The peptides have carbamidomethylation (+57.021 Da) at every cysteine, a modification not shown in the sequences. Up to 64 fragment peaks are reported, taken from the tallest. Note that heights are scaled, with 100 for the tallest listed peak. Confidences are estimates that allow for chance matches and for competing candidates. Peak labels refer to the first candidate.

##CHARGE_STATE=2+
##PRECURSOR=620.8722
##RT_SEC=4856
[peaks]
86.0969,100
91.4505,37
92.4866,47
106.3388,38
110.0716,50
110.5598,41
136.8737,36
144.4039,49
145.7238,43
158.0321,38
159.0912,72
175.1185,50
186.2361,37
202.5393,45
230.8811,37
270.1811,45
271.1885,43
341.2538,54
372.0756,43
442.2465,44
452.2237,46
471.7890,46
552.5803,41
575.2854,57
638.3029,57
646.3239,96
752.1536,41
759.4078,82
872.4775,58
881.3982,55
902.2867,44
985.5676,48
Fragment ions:
mz,ion
175.1185,y1 +R
575.2854,y6
646.3239,y7 +A
759.4078,y8 +L
872.4775,y9 +L
985.5676,y10 +L
270.1811,internal-GVL
86.0969,imm. L/I
Best match: VGVLLLAGGQGTR
Match probability: 0.99
Mods: none | Calculated monoisotopic mass: 1239.7299 Da | Error: -0.1 ppm | Intensity explained: 33% | Bonds covered: 6 of 12 | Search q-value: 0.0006 | Protein: UDP-N-acetylglucosamine pyrophosphorylase 1, like 1 (UAP1L1, A0A671YFM0) | Protein positions: 103-115 | Precursor neutral mass: 1239.730 Da | Order not fixed by the main ion series: V1-V3, G8-T12

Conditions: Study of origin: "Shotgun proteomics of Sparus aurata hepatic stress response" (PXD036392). Biological source: Sparus aurata. Label-free shotgun proteomics of gilthead seabream liver to characterise the hepatic stress response. Three separate trials (overcrowding, repeated net handling with air exposure, and hypoxia) each compared a control group with a challenged group in triplicate tanks, with two fish sampled per tank. Sample conditions: material: liver; trial: hypoxia; time: 48 h. Digestion protease: trypsin. The spectra were recorded on Q Exactive.